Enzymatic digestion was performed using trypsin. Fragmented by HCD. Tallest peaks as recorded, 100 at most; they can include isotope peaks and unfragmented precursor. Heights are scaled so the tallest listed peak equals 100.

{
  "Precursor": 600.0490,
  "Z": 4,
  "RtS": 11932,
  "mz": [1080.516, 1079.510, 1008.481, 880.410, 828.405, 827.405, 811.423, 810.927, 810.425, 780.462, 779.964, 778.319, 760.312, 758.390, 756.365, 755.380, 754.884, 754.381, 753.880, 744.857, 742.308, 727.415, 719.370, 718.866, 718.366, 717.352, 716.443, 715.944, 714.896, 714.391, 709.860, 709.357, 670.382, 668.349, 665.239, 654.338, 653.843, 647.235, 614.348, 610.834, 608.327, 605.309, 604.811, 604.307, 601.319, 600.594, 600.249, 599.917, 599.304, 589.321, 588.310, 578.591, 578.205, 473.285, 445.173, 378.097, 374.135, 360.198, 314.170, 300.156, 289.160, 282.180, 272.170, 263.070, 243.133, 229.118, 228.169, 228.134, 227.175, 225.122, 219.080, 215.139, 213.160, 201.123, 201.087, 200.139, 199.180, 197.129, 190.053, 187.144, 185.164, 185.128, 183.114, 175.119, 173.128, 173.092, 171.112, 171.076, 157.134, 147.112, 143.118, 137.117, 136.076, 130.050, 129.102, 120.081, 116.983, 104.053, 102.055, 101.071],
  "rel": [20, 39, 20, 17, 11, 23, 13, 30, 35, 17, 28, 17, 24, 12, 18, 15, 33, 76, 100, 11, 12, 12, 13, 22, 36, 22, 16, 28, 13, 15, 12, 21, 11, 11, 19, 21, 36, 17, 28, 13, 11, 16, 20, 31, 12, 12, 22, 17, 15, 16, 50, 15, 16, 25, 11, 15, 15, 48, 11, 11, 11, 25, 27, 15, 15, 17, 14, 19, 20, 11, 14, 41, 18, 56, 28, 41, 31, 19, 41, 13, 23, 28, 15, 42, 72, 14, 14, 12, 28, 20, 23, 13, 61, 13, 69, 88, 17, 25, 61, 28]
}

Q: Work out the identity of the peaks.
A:
101.071  imm Q
102.055  imm E
104.053  imm M
136.076  imm Y
173.128  a2+
175.119  y1+
183.114  b2-H2O+
201.123  b2+
289.160  y2+
300.156  int AEV
314.170  int IAE
360.198  y3+
378.097  int DM[+15.9949]D
445.173  b4-H2O+
473.285  y4+
578.205  b5+
588.310  y5+
604.307  y10++
604.811  y10++ 13C
605.309  y10++ 13C2
647.235  b6-H2O+
653.843  y11++
665.239  b6+
709.357  y12-H2O++
709.860  y12-H2O++ 13C
717.352  y6+
718.366  y12++
718.866  y12++ 13C
719.370  y12++ 13C2
753.880  y13++
754.381  y13++ 13C
754.884  y13++ 13C2
755.380  y13++ 13C3
760.312  b7-H2O+
778.319  b7+
810.425  y14++
810.927  y14++ 13C
811.423  y14++ 13C2
880.410  y7+
1008.481  y8+
1079.510  y9+
1080.516  y9+ 13C

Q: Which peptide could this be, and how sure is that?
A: SLDM[+15.9949]DSIIAEVKAQYEDIANR, probability 99%

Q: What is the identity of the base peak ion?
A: The identity of the m/z 753.880 peak is y13++: the last 13 residues (AEVKAQYEDIANR), charge 2+.

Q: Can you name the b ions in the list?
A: b2, b5, b6 and b7.